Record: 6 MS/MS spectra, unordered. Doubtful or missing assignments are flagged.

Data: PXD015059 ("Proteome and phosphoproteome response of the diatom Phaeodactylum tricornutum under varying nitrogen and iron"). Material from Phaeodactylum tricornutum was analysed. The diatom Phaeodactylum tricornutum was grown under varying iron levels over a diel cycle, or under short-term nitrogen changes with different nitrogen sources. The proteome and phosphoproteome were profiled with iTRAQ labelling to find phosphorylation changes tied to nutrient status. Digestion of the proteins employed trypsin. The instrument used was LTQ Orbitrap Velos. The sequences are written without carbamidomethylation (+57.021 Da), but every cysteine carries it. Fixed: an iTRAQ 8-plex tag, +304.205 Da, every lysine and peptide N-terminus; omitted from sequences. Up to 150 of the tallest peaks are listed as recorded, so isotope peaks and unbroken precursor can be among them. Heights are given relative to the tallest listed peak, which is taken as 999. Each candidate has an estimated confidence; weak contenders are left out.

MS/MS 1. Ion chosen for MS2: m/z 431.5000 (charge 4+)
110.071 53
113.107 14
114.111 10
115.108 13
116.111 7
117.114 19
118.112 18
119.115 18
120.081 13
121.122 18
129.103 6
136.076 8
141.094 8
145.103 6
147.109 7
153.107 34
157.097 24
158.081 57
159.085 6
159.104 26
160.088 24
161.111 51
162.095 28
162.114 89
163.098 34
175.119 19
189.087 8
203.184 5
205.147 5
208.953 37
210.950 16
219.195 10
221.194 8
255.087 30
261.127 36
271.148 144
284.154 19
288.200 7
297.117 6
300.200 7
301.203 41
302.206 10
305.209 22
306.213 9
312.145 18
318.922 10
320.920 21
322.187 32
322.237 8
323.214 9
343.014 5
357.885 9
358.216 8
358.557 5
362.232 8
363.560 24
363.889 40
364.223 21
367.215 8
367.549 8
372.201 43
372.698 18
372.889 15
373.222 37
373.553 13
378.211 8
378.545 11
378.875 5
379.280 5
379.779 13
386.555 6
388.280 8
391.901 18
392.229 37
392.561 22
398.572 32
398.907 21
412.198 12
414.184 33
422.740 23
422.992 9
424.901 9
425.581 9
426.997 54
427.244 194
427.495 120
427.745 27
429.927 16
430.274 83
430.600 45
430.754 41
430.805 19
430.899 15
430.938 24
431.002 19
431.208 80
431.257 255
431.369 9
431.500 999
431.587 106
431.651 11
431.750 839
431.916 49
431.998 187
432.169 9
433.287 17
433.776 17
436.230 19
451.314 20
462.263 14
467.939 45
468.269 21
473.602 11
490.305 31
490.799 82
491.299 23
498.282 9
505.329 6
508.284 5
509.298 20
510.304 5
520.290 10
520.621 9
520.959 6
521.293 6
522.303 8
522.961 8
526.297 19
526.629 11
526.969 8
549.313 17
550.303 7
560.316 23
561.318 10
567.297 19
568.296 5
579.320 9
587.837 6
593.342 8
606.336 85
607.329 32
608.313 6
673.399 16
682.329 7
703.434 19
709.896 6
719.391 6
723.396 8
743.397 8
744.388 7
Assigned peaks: 110.071 is Imm-H | 113.107 is reporter ion | 114.111 is reporter ion | 115.108 is reporter ion | 116.111 is reporter ion | 117.114 is reporter ion | 118.112 is reporter ion | 119.115 is reporter ion | 121.122 is reporter ion | 175.119 is y1 | 322.187 is y2 | 372.201 is y6²⁺ | 373.222 is b4³⁺ | 373.553 is b4³⁺ iso1 | 392.229 is b5³⁺ | 392.561 is b5³⁺ iso1 | 426.997 is precursor-H2O⁴⁺ | 427.244 is precursor-NH3⁴⁺ | 427.495 is precursor-NH3⁴⁺ iso1 | 427.745 is precursor-NH3⁴⁺ iso2 | 431.500 is precursor⁴⁺ | 431.750 is precursor⁴⁺ iso1 | 431.998 is precursor⁴⁺ iso2 | 433.287 is b2²⁺ | 436.230 is y3 | 467.939 is b7³⁺ | 468.269 is b7³⁺ iso1 | 490.799 is b3²⁺ | 491.299 is b3²⁺ iso1 | 549.313 is y4 | 579.320 is b5-NH3²⁺ | 587.837 is b5²⁺ | 606.336 is y5 | 743.397 is y6
Putative peptide: QKN[Deamidated]HGINFR (confidence 70%); Q[Deamidated]KNHGINFR (confidence 25%)
Protein match: Ribulose bisphosphate carboxylase large chain (rbcL, Q9TK52)

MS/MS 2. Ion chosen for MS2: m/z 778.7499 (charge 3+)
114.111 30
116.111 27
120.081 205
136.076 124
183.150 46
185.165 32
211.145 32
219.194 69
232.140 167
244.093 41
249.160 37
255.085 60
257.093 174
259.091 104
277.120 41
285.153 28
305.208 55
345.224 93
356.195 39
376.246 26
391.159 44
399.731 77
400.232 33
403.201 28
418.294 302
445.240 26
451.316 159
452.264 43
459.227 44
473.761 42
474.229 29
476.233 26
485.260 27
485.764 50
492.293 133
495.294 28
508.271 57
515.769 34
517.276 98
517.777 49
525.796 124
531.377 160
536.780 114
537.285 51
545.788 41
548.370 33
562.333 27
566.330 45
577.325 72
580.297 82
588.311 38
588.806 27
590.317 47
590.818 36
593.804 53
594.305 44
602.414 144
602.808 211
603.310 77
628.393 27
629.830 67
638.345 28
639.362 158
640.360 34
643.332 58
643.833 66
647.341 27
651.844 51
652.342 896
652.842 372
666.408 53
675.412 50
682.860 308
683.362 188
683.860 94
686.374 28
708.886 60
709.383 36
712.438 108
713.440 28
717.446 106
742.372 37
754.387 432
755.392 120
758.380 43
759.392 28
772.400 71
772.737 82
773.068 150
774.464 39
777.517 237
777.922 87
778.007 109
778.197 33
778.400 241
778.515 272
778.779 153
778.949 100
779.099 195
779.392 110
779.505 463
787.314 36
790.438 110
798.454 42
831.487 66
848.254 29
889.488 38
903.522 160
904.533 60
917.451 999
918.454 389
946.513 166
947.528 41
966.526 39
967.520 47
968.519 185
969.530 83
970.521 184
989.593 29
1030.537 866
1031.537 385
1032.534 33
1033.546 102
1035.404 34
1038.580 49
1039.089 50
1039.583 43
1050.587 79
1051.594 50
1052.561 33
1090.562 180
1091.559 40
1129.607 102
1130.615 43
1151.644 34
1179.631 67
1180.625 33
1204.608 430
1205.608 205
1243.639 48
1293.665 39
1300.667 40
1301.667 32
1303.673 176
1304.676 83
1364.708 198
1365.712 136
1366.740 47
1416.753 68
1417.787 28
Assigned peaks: 114.111 is reporter ion | 116.111 is reporter ion | 136.076 is Imm-Y | 232.140 is y2 | 244.093 is internal ADG | 345.224 is y3 | 418.294 is b1 | 459.227 is y7²⁺ | 492.293 is y4 | 515.769 is y8²⁺ | 531.377 is b2 | 602.414 is b3 | 639.362 is y5 | 640.360 is y5 iso1 | 717.446 is b4 | 754.387 is y6 | 755.392 is y6 iso1 | 772.400 is precursor-H2O³⁺ | 772.737 is precursor-H2O³⁺ iso1 | 773.068 is precursor-H2O³⁺ iso2 | 774.464 is b5 | 831.487 is b6 | 917.451 is y7 | 918.454 is y7 iso1 | 946.513 is b7 | 1030.537 is y8 | 1031.537 is y8 iso1 | 1032.534 is y8 iso2 | 1033.546 is b8 | 1090.562 is b9 | 1091.559 is b9 iso1 | 1129.607 is y9 | 1130.615 is y9 iso1 | 1204.608 is b10 | 1205.608 is b10 iso1 | 1243.639 is y10 | 1300.667 is y11 | 1301.667 is y11 iso1 | 1303.673 is b11 | 1304.676 is b11 iso1 | 1416.753 is b12
Putative peptide: ILADGGDSGNVLYDFFIGR via the M+1 peak (confidence 99%)
Protein match: Delta(14)-sterol reductase ERG24 (PTTT1_LOCUS21086, A0A8J9T2J9)

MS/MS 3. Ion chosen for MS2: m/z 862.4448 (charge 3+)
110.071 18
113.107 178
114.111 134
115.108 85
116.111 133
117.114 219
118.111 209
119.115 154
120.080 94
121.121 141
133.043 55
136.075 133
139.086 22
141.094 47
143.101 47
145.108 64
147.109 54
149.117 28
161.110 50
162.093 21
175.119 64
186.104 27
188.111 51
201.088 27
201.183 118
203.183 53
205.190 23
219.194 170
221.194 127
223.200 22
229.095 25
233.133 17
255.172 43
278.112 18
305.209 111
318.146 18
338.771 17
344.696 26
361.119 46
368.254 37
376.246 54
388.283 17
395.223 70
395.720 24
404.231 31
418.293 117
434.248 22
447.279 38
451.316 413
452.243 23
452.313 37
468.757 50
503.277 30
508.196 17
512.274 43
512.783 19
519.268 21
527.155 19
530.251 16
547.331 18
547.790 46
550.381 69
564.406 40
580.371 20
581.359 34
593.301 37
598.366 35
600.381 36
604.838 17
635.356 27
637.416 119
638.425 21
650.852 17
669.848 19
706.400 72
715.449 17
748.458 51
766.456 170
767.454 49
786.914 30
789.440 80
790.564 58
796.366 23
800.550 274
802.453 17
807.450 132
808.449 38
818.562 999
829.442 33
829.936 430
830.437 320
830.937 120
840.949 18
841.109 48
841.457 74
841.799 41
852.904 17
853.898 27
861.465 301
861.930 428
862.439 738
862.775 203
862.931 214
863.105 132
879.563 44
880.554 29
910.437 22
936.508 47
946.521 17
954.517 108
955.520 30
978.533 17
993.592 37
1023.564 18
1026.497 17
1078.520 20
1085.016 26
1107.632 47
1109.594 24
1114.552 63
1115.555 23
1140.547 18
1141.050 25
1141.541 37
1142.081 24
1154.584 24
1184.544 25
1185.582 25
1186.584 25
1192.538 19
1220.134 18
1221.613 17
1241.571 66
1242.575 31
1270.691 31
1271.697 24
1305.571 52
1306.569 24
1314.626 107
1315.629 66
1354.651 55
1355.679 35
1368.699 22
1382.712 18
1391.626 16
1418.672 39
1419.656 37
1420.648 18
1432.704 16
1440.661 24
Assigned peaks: 113.107 is reporter ion | 114.111 is reporter ion | 115.108 is reporter ion | 116.111 is reporter ion | 117.114 is reporter ion | 118.111 is reporter ion | 119.115 is reporter ion | 121.121 is reporter ion | 133.043 is Imm-C(cam) | 136.075 is Imm-Y | 305.209 is cleaved tag | 361.119 is internal CAE | 376.246 is b1 | 447.279 is b2 | 451.316 is y1 | 550.381 is y2 | 635.356 is b4 | 637.416 is y3 | 638.425 is y3 iso1 | 706.400 is b5 | 748.458 is y4-H2O | 766.456 is y4 | 767.454 is y4 iso1 | 789.440 is b6-H2O | 807.450 is b6 | 808.449 is b6 iso1 | 936.508 is b7-H2O | 954.517 is b7 | 955.520 is b7 iso1 | 993.592 is y6 | 1107.632 is y7 | 1114.552 is b8 | 1115.555 is b8 iso1 | 1185.582 is b9 | 1186.584 is b9 iso1 | 1270.691 is y8 | 1271.697 is y8 iso1 | 1314.626 is b10 | 1315.629 is b10 iso1 | 1382.712 is y9-NH3
Putative peptide: AATSATFCAEYNNLESVK via the M+1 peak (confidence 99%)
Protein match: glutamate-1-semialdehyde 2,1-aminomutase (PTTT1_LOCUS9835, A0A8J9S1V9)

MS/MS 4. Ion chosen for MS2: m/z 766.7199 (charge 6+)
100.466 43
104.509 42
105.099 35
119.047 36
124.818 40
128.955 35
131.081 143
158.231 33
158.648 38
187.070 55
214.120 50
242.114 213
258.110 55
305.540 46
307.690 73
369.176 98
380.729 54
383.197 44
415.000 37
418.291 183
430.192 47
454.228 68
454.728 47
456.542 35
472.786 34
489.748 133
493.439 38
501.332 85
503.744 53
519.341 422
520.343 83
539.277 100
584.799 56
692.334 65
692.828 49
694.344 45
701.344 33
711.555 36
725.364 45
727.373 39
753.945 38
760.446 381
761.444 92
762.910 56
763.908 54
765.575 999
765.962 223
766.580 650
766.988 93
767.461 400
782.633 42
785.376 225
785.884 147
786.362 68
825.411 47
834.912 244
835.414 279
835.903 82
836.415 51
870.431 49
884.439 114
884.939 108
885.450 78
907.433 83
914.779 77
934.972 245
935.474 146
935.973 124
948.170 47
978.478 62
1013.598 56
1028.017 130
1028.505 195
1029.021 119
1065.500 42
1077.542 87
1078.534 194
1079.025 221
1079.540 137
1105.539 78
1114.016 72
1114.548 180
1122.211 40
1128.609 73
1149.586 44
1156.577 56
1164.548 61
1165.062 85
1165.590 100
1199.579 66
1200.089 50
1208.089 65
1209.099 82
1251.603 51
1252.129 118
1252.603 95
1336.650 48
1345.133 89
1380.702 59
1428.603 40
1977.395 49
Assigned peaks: 214.120 is internal AAA | 258.110 is internal AGE | 369.176 is internal PGVD | 418.291 is b1 | 501.332 is b2-H2O | 519.341 is b2 | 520.343 is b2 iso1 | 539.277 is internal PVEAAA | 692.334 is y11²⁺ | 760.446 is b4 | 761.444 is b4 iso1 | 785.376 is y12²⁺ | 785.884 is y12²⁺ iso1 | 834.912 is y13²⁺ | 835.414 is y13²⁺ iso1 | 884.439 is y14²⁺ | 884.939 is y14²⁺ iso1 | 934.972 is y15²⁺ | 935.474 is y15²⁺ iso1 | 935.973 is y15²⁺ iso2 | 1013.598 is b7 | 1028.017 is y16²⁺ | 1078.534 is y17²⁺ | 1105.539 is y18-NH3²⁺ | 1128.609 is b8 | 1149.586 is y9-H2O | 1156.577 is y32³⁺ | 1199.579 is y20-NH3²⁺ | 1200.089 is y20-NH3²⁺ iso1 | 1208.089 is y20²⁺ | 1251.603 is y21²⁺
Putative peptide: ITP[Oxidation]QPGVDPVEAAAAVAGESSTATWTVVWTDLLTACDRYR (confidence 40%)

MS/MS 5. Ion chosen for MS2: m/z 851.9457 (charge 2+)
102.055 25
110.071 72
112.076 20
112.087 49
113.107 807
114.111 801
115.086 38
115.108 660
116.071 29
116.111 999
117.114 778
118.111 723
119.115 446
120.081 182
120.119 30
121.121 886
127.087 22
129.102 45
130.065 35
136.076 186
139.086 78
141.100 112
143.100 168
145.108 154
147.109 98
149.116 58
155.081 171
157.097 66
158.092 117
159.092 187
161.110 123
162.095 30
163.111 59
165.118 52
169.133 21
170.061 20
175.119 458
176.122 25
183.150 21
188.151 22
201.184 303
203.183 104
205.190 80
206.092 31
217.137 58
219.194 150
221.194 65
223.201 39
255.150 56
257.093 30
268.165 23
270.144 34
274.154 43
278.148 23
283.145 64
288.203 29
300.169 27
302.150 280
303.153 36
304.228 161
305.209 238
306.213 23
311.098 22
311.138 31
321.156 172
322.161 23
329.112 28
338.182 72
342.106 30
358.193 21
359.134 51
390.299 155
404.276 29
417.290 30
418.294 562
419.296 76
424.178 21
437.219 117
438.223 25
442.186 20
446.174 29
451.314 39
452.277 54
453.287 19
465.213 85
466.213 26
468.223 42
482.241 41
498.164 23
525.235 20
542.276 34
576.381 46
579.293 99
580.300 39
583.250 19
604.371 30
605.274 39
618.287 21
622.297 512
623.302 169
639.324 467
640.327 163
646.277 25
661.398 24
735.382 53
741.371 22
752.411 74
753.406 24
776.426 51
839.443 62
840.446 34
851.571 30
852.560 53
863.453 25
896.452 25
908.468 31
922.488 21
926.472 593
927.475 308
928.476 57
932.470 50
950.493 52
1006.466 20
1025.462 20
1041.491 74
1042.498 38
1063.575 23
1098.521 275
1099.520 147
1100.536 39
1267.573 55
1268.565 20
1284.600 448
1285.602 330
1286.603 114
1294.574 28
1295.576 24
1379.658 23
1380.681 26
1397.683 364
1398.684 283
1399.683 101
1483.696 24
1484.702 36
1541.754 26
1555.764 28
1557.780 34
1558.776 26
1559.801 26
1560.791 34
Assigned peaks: 112.087 is Imm-R-NH3 | 113.107 is reporter ion | 114.111 is reporter ion | 115.108 is reporter ion | 116.111 is reporter ion | 117.114 is reporter ion | 118.111 is reporter ion | 119.115 is reporter ion | 120.119 is reporter ion | 121.121 is reporter ion | 127.087 is internal PG-CO | 136.076 is Imm-Y | 155.081 is internal PG | 158.092 is y1-NH3 | 159.092 is Imm-W | 175.119 is y1 | 176.122 is y1 iso1 | 268.165 is internal LPG | 283.145 is internal FY-CO | 302.150 is internal PGF | 303.153 is internal PGF iso1 | 311.138 is internal FY | 321.156 is y2-NH3 | 322.161 is y2-NH3 iso1 | 338.182 is y2 | 359.134 is internal WGD | 390.299 is a1 | 418.294 is b1 | 419.296 is b1 iso1 | 465.213 is internal PGFY | 466.213 is internal PGFY iso1 | 468.223 is y3-NH3 | 542.276 is y4 | 576.381 is a2 | 604.371 is b2 | 622.297 is y5-NH3 | 623.302 is y5-NH3 iso1 | 639.324 is y5 | 640.327 is y5 iso1 | 661.398 is b3 | 735.382 is y6-NH3 | 752.411 is y6 | 776.426 is b4 | 839.443 is y7 | 840.446 is y7 iso1 | 863.453 is b5 | 908.468 is y8-H2O | 922.488 is a6 | 926.472 is y8 | 927.475 is y8 iso1 | 928.476 is y8 iso2 | 932.470 is b6-H2O | 950.493 is b6 | 1041.491 is y9 | 1042.498 is y9 iso1 | 1063.575 is b7 | 1098.521 is y10 | 1099.520 is y10 iso1 | 1267.573 is y11-NH3 | 1284.600 is y11 | 1285.602 is y11 iso1 | 1286.603 is y11 iso2
Putative peptide: IWGDSSLPGFYR via the M+1 peak (confidence 99%)
Protein match: Mitochondrial carrier (PTTT1_LOCUS15778, A0A8J9X3F5)

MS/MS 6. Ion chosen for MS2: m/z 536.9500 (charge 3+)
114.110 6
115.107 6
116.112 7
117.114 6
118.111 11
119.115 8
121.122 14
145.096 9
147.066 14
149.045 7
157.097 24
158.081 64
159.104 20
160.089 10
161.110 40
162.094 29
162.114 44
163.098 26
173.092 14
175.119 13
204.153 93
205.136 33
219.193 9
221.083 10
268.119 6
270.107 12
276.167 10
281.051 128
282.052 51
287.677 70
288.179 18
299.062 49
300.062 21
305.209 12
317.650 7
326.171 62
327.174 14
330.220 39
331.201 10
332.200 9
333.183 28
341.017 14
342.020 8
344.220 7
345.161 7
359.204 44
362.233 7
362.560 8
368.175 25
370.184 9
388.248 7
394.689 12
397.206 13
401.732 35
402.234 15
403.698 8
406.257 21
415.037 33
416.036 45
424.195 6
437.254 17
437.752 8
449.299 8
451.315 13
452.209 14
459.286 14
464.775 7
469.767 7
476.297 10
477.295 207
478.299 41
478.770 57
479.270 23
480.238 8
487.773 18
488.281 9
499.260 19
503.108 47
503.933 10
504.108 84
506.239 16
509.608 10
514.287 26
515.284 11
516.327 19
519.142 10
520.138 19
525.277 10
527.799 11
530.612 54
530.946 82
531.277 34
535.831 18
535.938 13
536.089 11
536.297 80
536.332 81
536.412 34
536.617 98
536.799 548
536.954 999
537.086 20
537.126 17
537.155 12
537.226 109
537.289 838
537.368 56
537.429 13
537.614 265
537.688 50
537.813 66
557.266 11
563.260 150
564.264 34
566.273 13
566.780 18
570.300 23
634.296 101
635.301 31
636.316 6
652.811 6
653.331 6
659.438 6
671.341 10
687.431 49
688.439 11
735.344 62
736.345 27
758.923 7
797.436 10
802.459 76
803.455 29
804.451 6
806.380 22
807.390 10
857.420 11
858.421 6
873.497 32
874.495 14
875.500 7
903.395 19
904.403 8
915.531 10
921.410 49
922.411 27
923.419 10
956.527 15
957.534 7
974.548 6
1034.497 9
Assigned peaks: 114.110 is reporter ion | 115.107 is reporter ion | 116.112 is reporter ion | 117.114 is reporter ion | 118.111 is reporter ion | 119.115 is reporter ion | 121.122 is reporter ion | 145.096 is internal AT-CO | 173.092 is internal AT | 175.119 is y1 | 317.650 is y6²⁺ | 326.171 is internal PID | 327.174 is internal PID iso1 | 359.204 is y3 | 368.175 is y7²⁺ | 394.689 is y8-H2O²⁺ | 397.206 is internal APID | 403.698 is y8²⁺ | 406.257 is b1 | 449.299 is a2 | 452.209 is y9-H2O²⁺ | 459.286 is b2-H2O | 477.295 is b2 | 478.299 is b2 iso1 | 499.260 is y5-CH4SO | 506.239 is y4 | 515.284 is precursor-CH4SO³⁺ | 530.612 is precursor-H2O³⁺ | 530.946 is precursor-NH3³⁺ | 531.277 is precursor-NH3³⁺ iso1 | 536.617 is precursor³⁺ | 536.954 is precursor³⁺ iso1 | 557.266 is y11-H2O²⁺ | 563.260 is y5 | 564.264 is y5 iso1 | 566.273 is y11²⁺ | 566.780 is y11²⁺ iso1 | 570.300 is y6-CH4SO | 634.296 is y6 | 635.301 is y6 iso1 | 659.438 is a4 | 671.341 is y7-CH4SO | 687.431 is b4 | 688.439 is b4 iso1 | 735.344 is y7 | 736.345 is y7 iso1 | 802.459 is b5 | 803.455 is b5 iso1 | 804.451 is b5 iso2 | 806.380 is y8 | 807.390 is y8 iso1 | 873.497 is b6 | 874.495 is b6 iso1 | 875.500 is b6 iso2 | 903.395 is y9-H2O | 904.403 is y9-H2O iso1 | 921.410 is y9 | 922.411 is y9 iso1 | 923.419 is y9 iso2 | 956.527 is b7-H2O | 957.534 is b7-H2O iso1 | 974.548 is b7 | 1034.497 is y10
Putative peptide: TAPIDATAGM[Oxidation]PSR via the M+1 peak (confidence 99%)
Protein match: DNA-directed RNA polymerase subunit beta (PHATRDRAFT_11441, B7FVG3)